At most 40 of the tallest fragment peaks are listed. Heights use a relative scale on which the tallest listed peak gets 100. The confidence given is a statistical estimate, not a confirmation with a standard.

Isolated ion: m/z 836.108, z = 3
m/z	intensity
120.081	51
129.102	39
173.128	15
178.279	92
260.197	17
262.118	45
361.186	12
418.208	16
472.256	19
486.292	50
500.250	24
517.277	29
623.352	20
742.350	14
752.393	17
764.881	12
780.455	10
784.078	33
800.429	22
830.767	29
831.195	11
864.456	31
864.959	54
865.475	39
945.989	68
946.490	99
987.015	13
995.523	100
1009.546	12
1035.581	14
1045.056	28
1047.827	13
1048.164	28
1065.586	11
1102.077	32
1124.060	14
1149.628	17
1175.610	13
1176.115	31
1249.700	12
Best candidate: GVFNVVYGAHDVVNGILEHPEIK, probability 99%
Modifications: none
Elemental formula: C115H176N30O33
Monoisotopic mass: 2505.3016 Da
Explained intensity: 78%
Protein's organism: Bacillus subtilis
Precursor neutral mass: 2505.302 Da
Order not shown by the fragments: G1-V2, G8-A9, H10-V13, P20-E21, I22-K23
Peak assignments: imm(F) (120.081) | a2 (129.102) | y2 (260.197) | int FN (262.118) | int VFN (361.186) | b4 (418.208) | y4 (486.292) | b5-NH3 (500.250) | b5 (517.277) | y5 (623.352) | y6 (752.393) | b15 2+ (764.881) | y21 3+ (784.078) | y14 2+ (800.429) | y16 2+ (864.456) | y16 2+ iso1 (864.959) | y7 (865.475) | y17 2+ (945.989) | y17 2+ iso1 (946.490) | y18-NH3 2+ (987.015) | y18 2+ (995.523) | y9 (1035.581) | y19 2+ (1045.056) | y20 2+ (1102.077) | b21 2+ (1124.060) | y10 (1149.628) | y21 2+ (1175.610) | y21 2+ iso1 (1176.115)

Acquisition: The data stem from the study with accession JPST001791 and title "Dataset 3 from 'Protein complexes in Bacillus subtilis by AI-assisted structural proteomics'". Taxonomy: Bacillus subtilis subsp. subtilis str. 168. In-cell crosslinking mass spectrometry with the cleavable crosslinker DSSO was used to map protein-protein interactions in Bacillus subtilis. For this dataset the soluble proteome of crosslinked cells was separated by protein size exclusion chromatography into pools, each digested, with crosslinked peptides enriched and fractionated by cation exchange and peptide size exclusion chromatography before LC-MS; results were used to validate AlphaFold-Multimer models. Sample details: strain: 168; material: cells, soluble proteome; treatment: in-cell crosslinking with DSSO; extract: crosslinked peptides enriched by cation exchange and size exclusion chromatography. The proteins had been digested by trypsin. Tandem mass spectra were obtained on Orbitrap Fusion Lumos.